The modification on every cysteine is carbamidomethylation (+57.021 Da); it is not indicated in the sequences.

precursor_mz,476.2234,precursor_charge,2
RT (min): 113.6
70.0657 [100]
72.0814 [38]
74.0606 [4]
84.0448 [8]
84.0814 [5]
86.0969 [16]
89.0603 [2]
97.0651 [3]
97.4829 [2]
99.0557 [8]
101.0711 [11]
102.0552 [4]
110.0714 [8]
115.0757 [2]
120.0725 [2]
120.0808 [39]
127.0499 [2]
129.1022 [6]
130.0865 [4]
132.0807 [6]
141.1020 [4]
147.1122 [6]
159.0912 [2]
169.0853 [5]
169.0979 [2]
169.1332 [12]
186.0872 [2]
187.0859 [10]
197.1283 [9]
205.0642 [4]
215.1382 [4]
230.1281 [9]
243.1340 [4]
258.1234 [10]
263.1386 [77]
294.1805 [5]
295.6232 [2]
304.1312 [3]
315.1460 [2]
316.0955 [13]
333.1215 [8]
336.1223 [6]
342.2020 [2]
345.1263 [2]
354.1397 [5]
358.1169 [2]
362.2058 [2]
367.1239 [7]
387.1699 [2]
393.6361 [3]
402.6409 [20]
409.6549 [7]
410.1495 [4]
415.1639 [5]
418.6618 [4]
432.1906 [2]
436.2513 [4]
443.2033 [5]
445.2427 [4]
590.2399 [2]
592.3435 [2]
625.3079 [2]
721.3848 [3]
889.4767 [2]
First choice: AWQGM[+15.9949]VPF [95%]
Modifications: oxidation on M5; Elemental formula: C45H62N10O11S; Theoretical neutral mass: 950.4320 Da; Mass error: +0.2 ppm; Share of listed intensity explained: 63%; Bond coverage: 4 of 7; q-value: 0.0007; Protein match: Fragile X messenger ribonucleoprotein 1 (Fmr1, P35922); Residues: 393-400; Protein's organism: Mus musculus; Neutral mass: 950.432 Da; Termini: one end was not made by the enzyme
Peak identities:
imm(P) 70.07
imm(V) 72.08
imm(Q-NH3) 84.04
imm(Q) 101.07
imm(F) 120.08
imm(W) 159.09
internal-VP-CO 169.13
internal-QG 186.09
internal-VP 197.13
internal-GM[+15.9949] 205.06
a2 230.13
b2 258.12
y2 263.14
internal-GM[+15.9949]V 304.13
internal-WQ 315.15
internal-QGM[+15.9949] 333.12
y3 362.21
internal-QGM[+15.9949]V 432.19
b4 443.20
y4-CH4SO 445.24
b5 590.24
b6-CH4SO 625.31

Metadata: The biological source of the sample is Mus musculus. Experimental condition: strain: Pkd1 flox/flox; Pax8rtTA; TetOCre; material: primary kidney cell culture; extract: anti-Anks3 immunoprecipitate, 75 kDa gel band. The protease here was trypsin. Which instrument? Q Exactive Plus.